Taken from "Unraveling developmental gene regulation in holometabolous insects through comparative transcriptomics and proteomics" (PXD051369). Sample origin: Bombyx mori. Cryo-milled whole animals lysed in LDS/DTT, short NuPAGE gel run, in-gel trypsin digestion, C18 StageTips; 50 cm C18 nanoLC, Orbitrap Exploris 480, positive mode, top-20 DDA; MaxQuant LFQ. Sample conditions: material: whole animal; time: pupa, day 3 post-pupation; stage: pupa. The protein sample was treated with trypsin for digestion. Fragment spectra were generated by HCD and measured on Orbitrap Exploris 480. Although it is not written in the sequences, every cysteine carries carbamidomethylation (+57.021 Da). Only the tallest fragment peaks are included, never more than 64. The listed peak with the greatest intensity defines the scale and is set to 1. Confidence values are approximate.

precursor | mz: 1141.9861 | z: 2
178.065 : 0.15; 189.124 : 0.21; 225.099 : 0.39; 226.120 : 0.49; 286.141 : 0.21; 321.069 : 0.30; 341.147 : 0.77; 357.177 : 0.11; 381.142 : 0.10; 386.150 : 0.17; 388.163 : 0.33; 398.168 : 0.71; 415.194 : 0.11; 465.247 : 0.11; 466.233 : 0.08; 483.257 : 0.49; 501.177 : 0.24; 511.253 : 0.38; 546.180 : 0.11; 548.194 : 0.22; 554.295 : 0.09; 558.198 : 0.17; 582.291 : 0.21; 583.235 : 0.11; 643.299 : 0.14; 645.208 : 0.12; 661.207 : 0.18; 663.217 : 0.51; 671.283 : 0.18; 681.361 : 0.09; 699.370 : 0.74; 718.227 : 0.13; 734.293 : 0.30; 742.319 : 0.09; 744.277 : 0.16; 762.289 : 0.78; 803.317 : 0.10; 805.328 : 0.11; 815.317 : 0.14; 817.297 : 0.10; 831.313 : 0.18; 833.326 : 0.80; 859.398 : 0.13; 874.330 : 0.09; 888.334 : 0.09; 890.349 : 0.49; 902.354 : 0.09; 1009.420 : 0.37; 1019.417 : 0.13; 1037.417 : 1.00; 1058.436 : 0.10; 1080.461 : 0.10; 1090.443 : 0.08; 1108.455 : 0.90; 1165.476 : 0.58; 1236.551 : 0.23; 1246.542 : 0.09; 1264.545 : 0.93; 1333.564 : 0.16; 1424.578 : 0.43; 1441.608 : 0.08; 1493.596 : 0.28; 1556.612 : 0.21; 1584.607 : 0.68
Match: SHYCDVAGFAGVCCPQDGIAV
Confidence: 99%
Modifications: only the fixed ones; Calculated mass: 2281.9555 Da; Share of listed intensity explained: 80%; Bond coverage: 14 of 20; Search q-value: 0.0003; Measured neutral mass: 2281.958 Da
Annotated peaks: 189.124 = y2; 225.099 = b2; 226.120 = int. PQ; 286.141 = int. DVA; 321.069 = int. CC; 341.147 = int. PQD; 357.177 = int. DGIA; 386.150 = int. CPQ; 388.163 = b3; 398.168 = int. PQDG; 501.177 = int. CPQD; 511.253 = int. PQDGI; 546.180 = int. CCPQ; 548.194 = b4; 582.291 = int. PQDGIA; 645.208 = b5-H2O; 663.217 = b5; 681.361 = y7-H2O; 699.370 = y7; 734.293 = a6; 744.277 = b6-H2O; 762.289 = b6; 805.328 = a7; 815.317 = b7-H2O; 833.326 = b7; 859.398 = y8; 890.349 = b8; 1009.420 = a9; 1037.417 = b9; 1080.461 = a10; 1090.443 = b10-H2O; 1108.455 = b10; 1165.476 = b11; 1236.551 = a12; 1264.545 = b12; 1424.578 = b13; 1556.612 = a14; 1584.607 = b14